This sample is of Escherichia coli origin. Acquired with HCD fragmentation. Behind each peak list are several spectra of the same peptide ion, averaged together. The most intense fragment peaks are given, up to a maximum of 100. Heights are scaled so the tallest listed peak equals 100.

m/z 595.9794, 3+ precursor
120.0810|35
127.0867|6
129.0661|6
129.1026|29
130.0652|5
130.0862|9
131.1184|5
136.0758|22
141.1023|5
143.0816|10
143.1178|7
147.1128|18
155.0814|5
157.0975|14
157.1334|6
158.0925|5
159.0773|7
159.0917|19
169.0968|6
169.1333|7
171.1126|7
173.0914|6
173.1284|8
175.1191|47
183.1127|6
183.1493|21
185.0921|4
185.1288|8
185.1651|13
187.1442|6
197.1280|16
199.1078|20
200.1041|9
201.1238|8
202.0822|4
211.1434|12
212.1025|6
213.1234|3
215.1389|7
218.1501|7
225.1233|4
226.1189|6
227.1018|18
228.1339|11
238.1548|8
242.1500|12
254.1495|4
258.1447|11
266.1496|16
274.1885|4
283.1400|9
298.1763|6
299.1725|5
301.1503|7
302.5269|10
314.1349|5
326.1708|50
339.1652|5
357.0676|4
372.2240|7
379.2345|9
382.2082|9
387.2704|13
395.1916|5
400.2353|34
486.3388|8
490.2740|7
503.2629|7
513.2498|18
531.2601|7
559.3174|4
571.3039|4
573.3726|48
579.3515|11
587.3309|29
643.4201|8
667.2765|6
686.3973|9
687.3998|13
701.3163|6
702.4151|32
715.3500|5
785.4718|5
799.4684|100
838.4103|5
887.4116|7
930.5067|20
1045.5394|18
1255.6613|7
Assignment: AATGVMPLDMPESVLVR
Match confidence: high, 99%
Elemental formula: C77H132N20O24S2 | Intensity explained: 44% | Backbone bonds with an ion: 12 of 16 | Taxon: Escherichia coli
Fragment annotation: 799.4684 y7, 326.1708 internal PLD, 573.3726 y5, 175.1191 y1, 400.2353 y7++, 702.4151 y6, 930.5067 y8, 513.2498 b6-H2O, 1045.5394 y9, 387.2704 y3, 258.1447 internal TGV, 143.0816 b2, 283.1400 b4-H2O, 382.2082 b5-H2O, 486.3388 y4, 1255.6613 y11, 503.2629 a6, 301.1503 b4, 531.2601 b6, 226.1189 b3-H2O, 314.1349 internal PES, 158.0925 y1-NH3, 838.4103 b9-H2O, 571.3039 y10-NH3++, 274.1885 y2